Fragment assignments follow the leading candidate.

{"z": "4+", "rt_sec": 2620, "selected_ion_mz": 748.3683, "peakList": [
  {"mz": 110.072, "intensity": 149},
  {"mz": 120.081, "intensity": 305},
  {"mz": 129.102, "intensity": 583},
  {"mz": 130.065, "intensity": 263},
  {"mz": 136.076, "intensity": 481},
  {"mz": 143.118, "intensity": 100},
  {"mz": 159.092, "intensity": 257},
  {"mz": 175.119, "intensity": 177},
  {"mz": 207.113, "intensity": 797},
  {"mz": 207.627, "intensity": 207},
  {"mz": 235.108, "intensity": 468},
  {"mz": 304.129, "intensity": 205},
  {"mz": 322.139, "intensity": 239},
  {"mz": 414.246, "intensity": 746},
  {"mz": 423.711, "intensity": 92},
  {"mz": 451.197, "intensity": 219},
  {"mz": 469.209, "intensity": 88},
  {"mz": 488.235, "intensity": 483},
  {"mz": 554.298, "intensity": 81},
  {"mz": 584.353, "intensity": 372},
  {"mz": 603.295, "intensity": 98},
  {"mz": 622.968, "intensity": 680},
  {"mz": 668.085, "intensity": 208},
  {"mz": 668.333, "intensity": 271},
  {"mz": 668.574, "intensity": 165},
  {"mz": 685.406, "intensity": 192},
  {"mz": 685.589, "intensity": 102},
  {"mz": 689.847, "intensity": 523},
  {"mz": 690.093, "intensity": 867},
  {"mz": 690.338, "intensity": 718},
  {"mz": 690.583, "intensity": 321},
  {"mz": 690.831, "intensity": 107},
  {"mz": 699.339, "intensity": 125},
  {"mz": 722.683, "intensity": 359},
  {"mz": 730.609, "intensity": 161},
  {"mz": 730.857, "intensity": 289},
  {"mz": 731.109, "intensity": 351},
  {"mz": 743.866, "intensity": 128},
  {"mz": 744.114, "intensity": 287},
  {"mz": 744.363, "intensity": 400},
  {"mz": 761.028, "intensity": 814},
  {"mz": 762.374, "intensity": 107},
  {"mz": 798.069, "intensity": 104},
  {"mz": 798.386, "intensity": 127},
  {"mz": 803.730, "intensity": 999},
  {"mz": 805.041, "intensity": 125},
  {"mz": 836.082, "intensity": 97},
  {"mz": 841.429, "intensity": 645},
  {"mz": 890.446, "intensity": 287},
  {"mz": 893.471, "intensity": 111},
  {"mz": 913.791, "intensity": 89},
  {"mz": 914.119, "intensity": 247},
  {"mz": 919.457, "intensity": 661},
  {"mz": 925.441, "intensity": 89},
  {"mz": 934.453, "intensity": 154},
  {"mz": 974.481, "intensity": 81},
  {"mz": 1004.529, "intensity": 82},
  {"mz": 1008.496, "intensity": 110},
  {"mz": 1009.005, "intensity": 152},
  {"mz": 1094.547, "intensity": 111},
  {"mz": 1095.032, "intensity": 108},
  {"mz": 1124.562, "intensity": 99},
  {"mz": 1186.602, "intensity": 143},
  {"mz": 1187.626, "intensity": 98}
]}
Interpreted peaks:
y1 175.119
y7²⁺ 423.711
y8²⁺ 488.235
y12²⁺ 744.363
y15³⁺ 622.968
y18³⁺ 722.683
y19³⁺ 761.028
y20³⁺ 803.730
y21³⁺ 841.429
y22³⁺ 890.446
y22⁴⁺ 668.085
y23³⁺ 919.457
y24⁴⁺ 730.609
b2 235.108
b3 322.139
b4 469.209
b10 1124.562
b17²⁺ 1008.496
y15-NH3²⁺ 925.441
b3-H2O 304.129
b4-H2O 451.197
a2 207.113
precursor-H2O⁴⁺ 743.866
precursor-NH3⁴⁺ 744.114
immonium F 120.081
immonium Y 136.076
y22⁴⁺ isotope 668.333
y24⁴⁺ isotope 730.857
y24⁴⁺ 2nd isotope 731.109
b17²⁺ isotope 1009.005
Plausible peptides:
- AYSFLKDALDFTMQRVEERENGSQR (90%)
Theoretical neutral mass: 2989.4352 Da
Intensity explained: 58%
Taxon: Akkermansia muciniphila
Precursor neutral mass: 2989.444 Da

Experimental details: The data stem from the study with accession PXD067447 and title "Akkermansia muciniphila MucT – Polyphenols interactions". The origin of the sample is Akkermansia muciniphila ATCC BAA-835. The protease here was trypsin. Acquired on Orbitrap Exploris 480 with HCD.